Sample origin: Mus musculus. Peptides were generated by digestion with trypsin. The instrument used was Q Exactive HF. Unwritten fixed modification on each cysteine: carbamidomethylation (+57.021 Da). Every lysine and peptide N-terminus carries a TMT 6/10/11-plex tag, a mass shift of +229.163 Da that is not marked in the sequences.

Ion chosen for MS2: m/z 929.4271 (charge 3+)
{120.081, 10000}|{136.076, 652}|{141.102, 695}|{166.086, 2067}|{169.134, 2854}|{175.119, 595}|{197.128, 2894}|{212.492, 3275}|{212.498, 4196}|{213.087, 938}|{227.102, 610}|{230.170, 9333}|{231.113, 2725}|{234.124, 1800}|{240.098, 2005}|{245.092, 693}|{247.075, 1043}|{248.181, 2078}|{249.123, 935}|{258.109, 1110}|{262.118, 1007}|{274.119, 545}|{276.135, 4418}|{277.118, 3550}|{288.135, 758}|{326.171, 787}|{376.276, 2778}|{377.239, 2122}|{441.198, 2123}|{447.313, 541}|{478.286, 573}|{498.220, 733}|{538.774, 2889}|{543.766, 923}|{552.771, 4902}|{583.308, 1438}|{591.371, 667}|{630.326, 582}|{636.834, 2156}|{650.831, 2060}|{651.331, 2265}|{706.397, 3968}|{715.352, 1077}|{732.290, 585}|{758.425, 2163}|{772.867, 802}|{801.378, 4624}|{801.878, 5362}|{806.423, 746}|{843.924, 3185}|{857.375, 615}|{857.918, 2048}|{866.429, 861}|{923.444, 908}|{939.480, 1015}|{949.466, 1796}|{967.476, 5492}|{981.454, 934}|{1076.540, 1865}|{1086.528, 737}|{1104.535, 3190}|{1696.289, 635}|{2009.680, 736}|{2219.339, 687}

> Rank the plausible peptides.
{"FTLDCTHPVEDGIMDAANFEQF": "99%"}

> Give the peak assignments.
y1	166.09
b1	377.24
b2	478.29
b3	591.37
b4	706.40
b5	866.43
b6	967.48
b7	1104.54
b7(2+)	552.77
b9(2+)	650.83
b10(2+)	715.35
b11(2+)	772.87
b12(2+)	801.38
b13(2+)	857.92
b14(2+)	923.44
y2-H2O	276.14
y2-NH3	277.12
b6-H2O	949.47
b7-H2O	1086.53
b7-H2O(2+)	543.77
a6	939.48
a7	1076.54
int DAA	258.11
int PVE	326.17
int PVED	441.20
int PVEDG	498.22
imm F	120.08
tag ion	230.17
b9(2+) M+1	651.33
b12(2+) M+1	801.88

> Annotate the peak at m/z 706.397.
Identity of m/z 706.397: b4 - the first 4 residues (FTLD), charge 1+.

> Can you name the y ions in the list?
y1.